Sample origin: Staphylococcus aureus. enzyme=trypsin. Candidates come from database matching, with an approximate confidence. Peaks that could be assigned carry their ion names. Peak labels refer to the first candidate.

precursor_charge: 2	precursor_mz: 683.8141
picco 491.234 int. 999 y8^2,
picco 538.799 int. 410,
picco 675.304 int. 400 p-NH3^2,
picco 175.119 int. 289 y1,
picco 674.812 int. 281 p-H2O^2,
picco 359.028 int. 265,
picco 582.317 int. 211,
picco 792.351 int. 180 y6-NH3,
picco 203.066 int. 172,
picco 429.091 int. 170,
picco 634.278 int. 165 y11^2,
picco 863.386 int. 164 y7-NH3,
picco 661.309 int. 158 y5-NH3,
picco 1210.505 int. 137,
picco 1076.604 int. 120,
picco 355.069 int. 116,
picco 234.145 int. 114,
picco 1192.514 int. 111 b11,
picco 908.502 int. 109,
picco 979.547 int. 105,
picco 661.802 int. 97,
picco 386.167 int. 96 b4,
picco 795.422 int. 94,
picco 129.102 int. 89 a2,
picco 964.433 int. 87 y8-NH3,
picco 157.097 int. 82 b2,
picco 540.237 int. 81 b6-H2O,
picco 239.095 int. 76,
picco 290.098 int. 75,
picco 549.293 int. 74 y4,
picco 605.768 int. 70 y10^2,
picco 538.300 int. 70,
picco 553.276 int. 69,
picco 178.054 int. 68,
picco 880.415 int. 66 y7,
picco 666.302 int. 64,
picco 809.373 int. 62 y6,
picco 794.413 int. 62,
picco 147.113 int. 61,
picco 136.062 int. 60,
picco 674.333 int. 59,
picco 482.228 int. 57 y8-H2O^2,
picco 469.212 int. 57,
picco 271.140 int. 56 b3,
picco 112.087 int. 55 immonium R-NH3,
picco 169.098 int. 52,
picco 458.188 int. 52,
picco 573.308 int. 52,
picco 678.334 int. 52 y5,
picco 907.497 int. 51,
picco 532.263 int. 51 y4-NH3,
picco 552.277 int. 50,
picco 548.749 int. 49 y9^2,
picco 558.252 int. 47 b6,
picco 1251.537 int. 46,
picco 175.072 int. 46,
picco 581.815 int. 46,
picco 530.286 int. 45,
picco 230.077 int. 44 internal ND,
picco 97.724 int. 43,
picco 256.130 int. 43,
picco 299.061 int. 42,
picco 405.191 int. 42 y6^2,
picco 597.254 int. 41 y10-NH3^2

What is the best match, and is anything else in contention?
VGNDTAMEMSRR (0.99)
Probably co-isolated: SDSPALNKGFNSK (2+), giving 147.113 (y1), 203.066 (b2), 234.145 (y2), 290.098 (b3), 458.188 (b5), 552.277 (y5), 794.413 (y7), 907.497 (y8)